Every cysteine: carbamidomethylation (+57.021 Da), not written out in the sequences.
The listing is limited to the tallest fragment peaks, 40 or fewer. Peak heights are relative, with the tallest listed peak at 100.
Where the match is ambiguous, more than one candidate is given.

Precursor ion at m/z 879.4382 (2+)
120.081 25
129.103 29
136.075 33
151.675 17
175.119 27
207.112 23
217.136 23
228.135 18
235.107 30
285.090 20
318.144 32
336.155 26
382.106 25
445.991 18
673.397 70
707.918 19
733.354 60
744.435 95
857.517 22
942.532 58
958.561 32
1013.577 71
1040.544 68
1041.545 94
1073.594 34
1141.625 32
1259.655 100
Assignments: y1 = 175.119 | y7 = 673.397 | y8 = 744.435 | y9 = 857.517 | y10 = 958.561 | y11 = 1073.594 | y13 = 1259.655 | b2 = 235.107 | b3 = 336.155 | b3-H2O = 318.144 | a2 = 207.112 | imm. F = 120.081 | imm. Y = 136.075
Ranking:
  SFTYGEDTLAGSIAAVR [high]
PTMs: none; Precursor mass error: -0.8 ppm; Bonds covered: 9 of 16; From protein: DUF3373 domain-containing protein (NAMH_1517, B9L6B9); Location: 422-438; Neutral mass: 1756.862 Da

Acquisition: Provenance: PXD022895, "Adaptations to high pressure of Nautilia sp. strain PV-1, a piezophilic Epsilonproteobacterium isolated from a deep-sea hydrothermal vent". This one is from Nautilia sp. PV-1. Sample details: strain: PV-1; material: cells; genome: NZ_CP026530. Proteolysis was carried out with trypsin. The data come from Q Exactive HF.